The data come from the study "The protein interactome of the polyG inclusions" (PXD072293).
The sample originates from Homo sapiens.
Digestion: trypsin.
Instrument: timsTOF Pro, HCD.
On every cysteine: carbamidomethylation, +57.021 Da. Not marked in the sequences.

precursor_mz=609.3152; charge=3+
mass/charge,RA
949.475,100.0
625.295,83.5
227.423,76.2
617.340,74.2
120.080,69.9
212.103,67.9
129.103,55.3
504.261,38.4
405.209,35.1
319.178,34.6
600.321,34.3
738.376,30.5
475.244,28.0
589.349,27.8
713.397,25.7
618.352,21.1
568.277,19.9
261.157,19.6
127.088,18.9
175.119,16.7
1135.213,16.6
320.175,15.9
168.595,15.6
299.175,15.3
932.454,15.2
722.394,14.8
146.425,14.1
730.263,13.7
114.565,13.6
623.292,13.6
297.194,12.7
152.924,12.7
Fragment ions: y9 at 949.475, y6 at 625.295, b5 at 617.340, F immonium at 120.080, internal PN at 212.103, y1-H2O at 129.103, b4 at 504.261, y4 at 405.209, b2 at 319.178, b5-NH3 at 600.321, y7 at 738.376, y9 2+ at 475.244, a5 at 589.349, b6-NH3 at 713.397, y5 at 568.277, y2 at 261.157, internal GQI at 299.175, y9-NH3 at 932.454
Putative IDs: {"FK[Carbamyl]GQILM[Oxidation]PNIGYGSNK": "85%", "other": "15%"}
Modified residues: carbamylation on K2 and oxidation on M7
Calculated mass: 1824.9193 Da
Matched intensity: 74%
Bonds covered: 9 of 15
Protein match: Large ribosomal subunit protein eL32 (RPL32, P62910)
Neutral mass: 1824.924 Da